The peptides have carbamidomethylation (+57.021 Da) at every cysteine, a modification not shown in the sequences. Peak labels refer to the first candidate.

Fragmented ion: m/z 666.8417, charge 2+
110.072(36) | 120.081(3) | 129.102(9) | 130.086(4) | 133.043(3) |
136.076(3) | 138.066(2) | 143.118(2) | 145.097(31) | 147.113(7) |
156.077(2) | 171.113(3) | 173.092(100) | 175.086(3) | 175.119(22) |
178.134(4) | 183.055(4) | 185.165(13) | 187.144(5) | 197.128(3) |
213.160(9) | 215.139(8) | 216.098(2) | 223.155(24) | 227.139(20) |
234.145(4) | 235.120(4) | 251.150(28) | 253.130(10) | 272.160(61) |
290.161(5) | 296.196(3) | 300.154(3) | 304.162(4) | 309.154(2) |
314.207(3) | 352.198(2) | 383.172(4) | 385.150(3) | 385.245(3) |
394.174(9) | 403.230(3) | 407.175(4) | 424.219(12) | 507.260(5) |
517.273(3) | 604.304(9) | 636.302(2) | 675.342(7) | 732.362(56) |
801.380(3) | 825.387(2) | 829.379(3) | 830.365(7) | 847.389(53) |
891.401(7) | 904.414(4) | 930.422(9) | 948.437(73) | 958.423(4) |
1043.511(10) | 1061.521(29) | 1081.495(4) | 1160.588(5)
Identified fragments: 175.119 -> y1 | 304.162 -> y2 | 403.230 -> y3 | 517.273 -> y4 | 604.304 -> y5 | 675.342 -> y6 | 732.362 -> y7 | 847.389 -> y8 | 948.437 -> y9 | 1061.521 -> y10 | 1160.588 -> y11 | 173.092 -> b2 | 272.160 -> b3 | 385.245 -> b4 | 829.379 -> y8-H2O | 830.365 -> y8-NH3 | 930.422 -> y9-H2O | 1043.511 -> y10-H2O | 145.097 -> a2 | 143.118 -> internal AV-CO | 171.113 -> internal AV | 185.165 -> internal VL-CO | 187.144 -> internal LT-CO | 197.128 -> internal LT-H2O | 213.160 -> internal VL | 215.139 -> internal LT | 216.098 -> internal GAS | 296.196 -> internal VLT-H2O | 314.207 -> internal VLT
First choice: TAVLTN[Deamidated]GASNVER (confidence 99%)
Mods: deamidation on N6; Formula: C54H93N17O22; Calculated monoisotopic mass: 1331.6681 Da; Error: +0.6 ppm; Share of listed intensity explained: 69%; Bond coverage: 11 of 12; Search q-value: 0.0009

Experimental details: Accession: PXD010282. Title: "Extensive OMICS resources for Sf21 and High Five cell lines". Species in the dataset: Spodoptera frugiperda and Trichoplusia ni. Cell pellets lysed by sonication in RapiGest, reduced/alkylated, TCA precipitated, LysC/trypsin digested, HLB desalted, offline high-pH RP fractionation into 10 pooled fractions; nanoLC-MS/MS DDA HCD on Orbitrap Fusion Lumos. Conditions of this sample: strain: Sf21; material: cells; extract: tryptic peptides, high pH reversed-phase prefractionated; method: MaxQuant Andromeda peak list, HCD FTMS. The digest was prepared with trypsin. Fragment peaks have been charge-reduced to 1+ wherever their charge could be determined.